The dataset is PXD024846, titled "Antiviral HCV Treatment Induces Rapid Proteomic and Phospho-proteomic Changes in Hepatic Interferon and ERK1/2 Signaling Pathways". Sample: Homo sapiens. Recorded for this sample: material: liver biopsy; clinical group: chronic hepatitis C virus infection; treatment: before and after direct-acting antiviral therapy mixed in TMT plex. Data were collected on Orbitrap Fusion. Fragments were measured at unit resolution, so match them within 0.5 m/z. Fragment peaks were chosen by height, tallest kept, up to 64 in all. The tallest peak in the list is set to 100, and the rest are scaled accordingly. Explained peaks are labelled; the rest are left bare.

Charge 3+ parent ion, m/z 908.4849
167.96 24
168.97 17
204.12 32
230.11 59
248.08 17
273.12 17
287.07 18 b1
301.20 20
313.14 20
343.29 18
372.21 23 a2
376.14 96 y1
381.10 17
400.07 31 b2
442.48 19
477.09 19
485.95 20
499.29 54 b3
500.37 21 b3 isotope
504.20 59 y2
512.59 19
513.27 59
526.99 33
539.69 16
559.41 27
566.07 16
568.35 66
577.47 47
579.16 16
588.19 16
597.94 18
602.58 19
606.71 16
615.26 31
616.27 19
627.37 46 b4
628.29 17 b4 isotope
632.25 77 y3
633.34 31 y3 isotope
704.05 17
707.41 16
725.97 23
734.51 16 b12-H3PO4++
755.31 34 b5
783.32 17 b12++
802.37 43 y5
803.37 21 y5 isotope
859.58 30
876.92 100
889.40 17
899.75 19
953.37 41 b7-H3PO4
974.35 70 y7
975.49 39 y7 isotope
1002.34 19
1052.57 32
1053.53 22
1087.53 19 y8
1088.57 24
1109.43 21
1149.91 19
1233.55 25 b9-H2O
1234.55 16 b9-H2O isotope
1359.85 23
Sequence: [+229.1629]-GLVQQES[+79.9663]VTLNSALGDGIQQK[+229.1629]
Certainty: 0.98
Mods: a TMT 6/10/11-plex tag on the N-terminus, phosphorylation on S7 and a TMT 6/10/11-plex tag on K21; Chemical formula: C108[13C]8H198N29[15N]2O41P; Calculated mass: 2722.4308 Da; Bonds covered: 12 of 20; Precursor neutral mass: 2722.433 Da; Order taken from the database: E6-S12, G15-D16, G17-I18